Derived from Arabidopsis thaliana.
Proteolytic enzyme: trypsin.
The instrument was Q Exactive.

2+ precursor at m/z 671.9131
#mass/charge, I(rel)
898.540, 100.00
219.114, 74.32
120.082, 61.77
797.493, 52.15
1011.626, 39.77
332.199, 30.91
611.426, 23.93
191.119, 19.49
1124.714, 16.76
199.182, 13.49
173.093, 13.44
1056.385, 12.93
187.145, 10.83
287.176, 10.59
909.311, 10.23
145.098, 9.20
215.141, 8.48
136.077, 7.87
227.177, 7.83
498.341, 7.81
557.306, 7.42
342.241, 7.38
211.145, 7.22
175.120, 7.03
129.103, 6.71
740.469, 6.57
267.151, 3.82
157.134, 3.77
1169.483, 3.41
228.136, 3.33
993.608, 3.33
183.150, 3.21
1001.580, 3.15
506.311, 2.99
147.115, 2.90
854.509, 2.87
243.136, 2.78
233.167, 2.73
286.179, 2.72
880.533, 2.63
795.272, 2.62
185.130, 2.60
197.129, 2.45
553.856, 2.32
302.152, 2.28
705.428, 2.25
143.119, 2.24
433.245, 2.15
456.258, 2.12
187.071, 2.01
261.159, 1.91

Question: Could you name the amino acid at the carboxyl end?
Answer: L/I, that is, leucine or isoleucine.

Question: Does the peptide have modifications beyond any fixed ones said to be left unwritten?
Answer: No, there is none to report.

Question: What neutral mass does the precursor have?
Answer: First m/z − 1.00728, then × 2: 1341.812 Da.

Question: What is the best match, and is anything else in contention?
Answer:
1) FALLTGELRPLI (99%)

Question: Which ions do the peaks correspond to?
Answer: 342.241 = y3; 498.341 = y4; 611.426 = y5; 740.469 = y6; 797.493 = y7; 898.540 = y8; 1011.626 = y9; 506.311 = y9 2+; 1124.714 = y10; 219.114 = b2; 332.199 = b3; 1001.580 = b9; 227.177 = y2-H2O; 880.533 = y8-H2O; 993.608 = y9-H2O; 553.856 = y10-H2O 2+; 191.119 = a2; 157.134 = int AL-CO; 183.150 = int PL-CO; 185.130 = int AL; 187.071 = int GE; 187.145 = int LT-CO; 197.129 = int LT-H2O; 211.145 = int PL; 215.141 = int LT; 243.136 = int EL; 456.258 = int GELR; 120.082 = imm(F)